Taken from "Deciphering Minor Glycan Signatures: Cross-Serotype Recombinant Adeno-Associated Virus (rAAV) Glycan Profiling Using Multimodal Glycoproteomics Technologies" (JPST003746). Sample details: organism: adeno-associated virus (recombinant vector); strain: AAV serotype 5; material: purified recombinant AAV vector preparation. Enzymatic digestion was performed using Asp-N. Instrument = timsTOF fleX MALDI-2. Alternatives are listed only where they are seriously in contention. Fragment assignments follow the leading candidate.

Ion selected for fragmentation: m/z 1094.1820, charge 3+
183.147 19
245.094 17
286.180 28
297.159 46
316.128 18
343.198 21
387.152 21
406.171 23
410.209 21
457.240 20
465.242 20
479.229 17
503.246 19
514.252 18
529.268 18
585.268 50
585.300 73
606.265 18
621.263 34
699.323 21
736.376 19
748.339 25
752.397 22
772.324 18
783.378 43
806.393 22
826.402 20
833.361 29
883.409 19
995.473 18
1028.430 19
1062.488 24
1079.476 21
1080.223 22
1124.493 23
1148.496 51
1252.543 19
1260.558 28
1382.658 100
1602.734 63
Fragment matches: 286.18 -> y(3) | 297.16 -> int(PAQ) | 343.20 -> y(4) | 387.15 -> b(4) | 457.24 -> y(6) | 585.27 -> int(PSGSQQ) | 585.30 -> y(8) | 1028.43 -> b(11) | 1124.49 -> b(12)-NH3 | 1252.54 -> b(13)-NH3 | 1382.66 -> b(14) | 1602.73 -> y(19)
Likeliest peptide: DAEAGPSGSQQLQIPAQPASSLGADTMSAGGGGPLG (90%)
Modifications: none
Theoretical neutral mass: 3279.5314 Da
Neutral mass: 3279.524 Da
Residues whose order the peaks leave open: D1-A4, G5-Q11, L12-I14, P15-Q17, P18-S28, A29-G30, P34-G36